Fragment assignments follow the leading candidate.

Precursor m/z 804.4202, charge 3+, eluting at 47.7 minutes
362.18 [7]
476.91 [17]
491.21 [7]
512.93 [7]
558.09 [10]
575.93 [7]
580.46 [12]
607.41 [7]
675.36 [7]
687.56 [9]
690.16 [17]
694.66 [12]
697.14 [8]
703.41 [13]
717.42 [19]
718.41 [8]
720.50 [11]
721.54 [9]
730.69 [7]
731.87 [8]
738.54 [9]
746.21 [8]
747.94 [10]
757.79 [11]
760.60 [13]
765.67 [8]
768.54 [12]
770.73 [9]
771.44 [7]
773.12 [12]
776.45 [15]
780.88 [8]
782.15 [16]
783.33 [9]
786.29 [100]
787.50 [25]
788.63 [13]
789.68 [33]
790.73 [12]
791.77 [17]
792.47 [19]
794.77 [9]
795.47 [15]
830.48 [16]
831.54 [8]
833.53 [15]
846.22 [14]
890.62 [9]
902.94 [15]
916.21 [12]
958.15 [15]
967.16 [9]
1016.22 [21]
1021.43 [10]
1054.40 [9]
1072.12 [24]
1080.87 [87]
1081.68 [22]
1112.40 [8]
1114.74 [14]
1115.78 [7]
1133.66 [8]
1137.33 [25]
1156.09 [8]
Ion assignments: b3-H2O 362.18; y4 580.46; b5 607.41; y5 717.42; y5 M+1 718.41; b6 720.50; y13²⁺ 789.68; y6 830.48; y6 M+1 831.54; b7 833.53; y14²⁺ 846.22; b8 890.62; b16²⁺ 916.21; y17²⁺ 1016.22; b18²⁺ 1054.40; y18²⁺ 1080.87; y9 1114.74; y9 M+1 1115.78; b10 1133.66; y19²⁺ 1137.33
Possible sequences:
1. HIEVQILGDQYGNILHLYER selected as M+1 (tentative, 60%)
2. HIEVQILGDQ(deam)YGNILHLYER (speculative, 10%)
3. HIEVQILGDQYGN(deam)ILHLYER (speculative, 10%)
Protein: Pyruvate carboxylase, mitochondrial (PC, P11498)
Protein positions: 244-263
Species: Homo sapiens
Neutral mass: 2410.239 Da (M+1 peak)

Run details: The sample is from Homo sapiens. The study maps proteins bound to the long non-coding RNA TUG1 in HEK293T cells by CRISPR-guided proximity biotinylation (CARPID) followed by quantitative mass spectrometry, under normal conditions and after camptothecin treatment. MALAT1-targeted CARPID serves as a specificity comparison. The sample: strain: HEK293T; material: cells; treatment: bait: MALAT1-targeting guide RNA; method: CARPID proximity labelling, LC-MS/MS. Proteins were cut into peptides with trypsin. Low-resolution MS/MS; allow 0.5 m/z on fragment masses.